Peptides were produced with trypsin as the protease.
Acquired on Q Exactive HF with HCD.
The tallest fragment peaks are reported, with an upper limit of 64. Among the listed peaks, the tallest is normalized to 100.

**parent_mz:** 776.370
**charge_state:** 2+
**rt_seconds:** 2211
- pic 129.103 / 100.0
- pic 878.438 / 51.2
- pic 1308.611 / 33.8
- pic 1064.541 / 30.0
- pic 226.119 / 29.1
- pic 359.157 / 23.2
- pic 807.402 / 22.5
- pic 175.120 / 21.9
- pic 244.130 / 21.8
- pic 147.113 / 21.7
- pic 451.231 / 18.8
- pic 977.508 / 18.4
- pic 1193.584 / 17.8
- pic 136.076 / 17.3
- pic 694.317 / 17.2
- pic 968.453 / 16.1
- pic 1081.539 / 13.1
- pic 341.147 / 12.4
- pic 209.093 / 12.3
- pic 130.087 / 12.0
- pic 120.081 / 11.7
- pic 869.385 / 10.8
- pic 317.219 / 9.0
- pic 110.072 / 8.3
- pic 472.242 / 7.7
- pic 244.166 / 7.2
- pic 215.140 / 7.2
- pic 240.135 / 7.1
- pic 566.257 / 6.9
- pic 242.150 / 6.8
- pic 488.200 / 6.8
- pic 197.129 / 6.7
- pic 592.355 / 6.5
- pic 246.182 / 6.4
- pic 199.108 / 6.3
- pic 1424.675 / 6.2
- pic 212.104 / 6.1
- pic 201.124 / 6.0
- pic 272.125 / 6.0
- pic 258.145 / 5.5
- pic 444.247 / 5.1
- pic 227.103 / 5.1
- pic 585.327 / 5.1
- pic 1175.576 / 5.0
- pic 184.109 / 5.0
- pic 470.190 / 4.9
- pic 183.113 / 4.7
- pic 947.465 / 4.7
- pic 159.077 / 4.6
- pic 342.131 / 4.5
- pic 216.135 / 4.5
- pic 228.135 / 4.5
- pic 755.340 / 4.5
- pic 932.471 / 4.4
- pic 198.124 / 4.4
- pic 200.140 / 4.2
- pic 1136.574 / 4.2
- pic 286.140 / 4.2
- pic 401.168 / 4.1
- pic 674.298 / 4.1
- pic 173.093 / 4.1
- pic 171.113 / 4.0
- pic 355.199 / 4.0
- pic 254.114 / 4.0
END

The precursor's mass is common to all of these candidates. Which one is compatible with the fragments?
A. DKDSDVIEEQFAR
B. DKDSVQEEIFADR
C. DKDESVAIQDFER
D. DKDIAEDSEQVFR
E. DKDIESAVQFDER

C - DKDESVAIQDFER. Count the b and y ions that match: 5 for A, 5 for B, 14 for C, 6 for D and 8 for E.

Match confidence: 0.99
What each peak is: Imm-F 120.081 | int VA 171.113 | y1 175.120 | a2 216.135 | b2-H2O 226.119 | b2-NH3 227.103 | int SVA-H2O 240.135 | int IQ 242.150 | b2 244.130 | int SVA 258.145 | b3-H2O 341.147 | b3-NH3 342.131 | b3 359.157 | y3 451.231 | b4-H2O 470.190 | b4 488.200 | y4 566.257 | b6 674.298 | y5 694.317 | y6 807.402 | y7 878.438 | y8 977.508 | y9 1064.541 | y10-H2O 1175.576 | y10 1193.584 | y11 1308.611